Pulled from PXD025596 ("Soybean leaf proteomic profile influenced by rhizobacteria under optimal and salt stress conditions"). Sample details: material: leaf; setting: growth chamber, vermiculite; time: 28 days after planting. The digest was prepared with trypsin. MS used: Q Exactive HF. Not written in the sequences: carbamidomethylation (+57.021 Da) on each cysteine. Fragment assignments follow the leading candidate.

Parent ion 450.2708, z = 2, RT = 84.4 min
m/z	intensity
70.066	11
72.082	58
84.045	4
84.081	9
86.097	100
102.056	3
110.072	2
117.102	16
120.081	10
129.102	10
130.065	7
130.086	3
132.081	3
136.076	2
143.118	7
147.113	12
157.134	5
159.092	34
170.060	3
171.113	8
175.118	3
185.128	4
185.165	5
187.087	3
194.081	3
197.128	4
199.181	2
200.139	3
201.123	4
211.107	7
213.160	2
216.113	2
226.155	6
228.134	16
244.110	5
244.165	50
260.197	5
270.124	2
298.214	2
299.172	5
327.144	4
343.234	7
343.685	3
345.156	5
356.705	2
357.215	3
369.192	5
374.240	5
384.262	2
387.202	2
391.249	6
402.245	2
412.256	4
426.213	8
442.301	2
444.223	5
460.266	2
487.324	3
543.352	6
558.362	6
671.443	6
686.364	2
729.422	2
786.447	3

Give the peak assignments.
70.066 [immonium P], 72.082 [immonium V], 84.081 [immonium K-NH3], 86.097 [immonium L/I], 129.102 [y1-H2O+], 130.086 [y1-NH3+], 143.118 [a2+], 147.113 [y1+], 159.092 [immonium W], 171.113 [b2+], 197.128 [internal VP], 201.123 [internal TV], 216.113 [internal GW-CO], 226.155 [y2-H2O+], 244.110 [internal GW], 244.165 [y2+], 327.144 [internal GWT-H2O], 343.234 [y3+], 345.156 [internal GWT], 356.705 [y6-NH3++], 369.192 [internal WTV-H2O], 387.202 [internal WTV], 442.301 [y4+], 444.223 [internal GWTV], 543.352 [y5+], 729.422 [y6+], 786.447 [y7+]

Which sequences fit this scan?
1) LGWTVVPK (high)

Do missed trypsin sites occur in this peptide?
Count: 0.

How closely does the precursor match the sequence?
The expected m/z is 450.2711, making the error -0.7 ppm.

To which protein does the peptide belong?
Aminotransferase class I/classII large domain-containing protein (LOC100801405, I1KL89), residues 311 to 318 (not unique: other genes encoding it, 1).

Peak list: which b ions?
b2.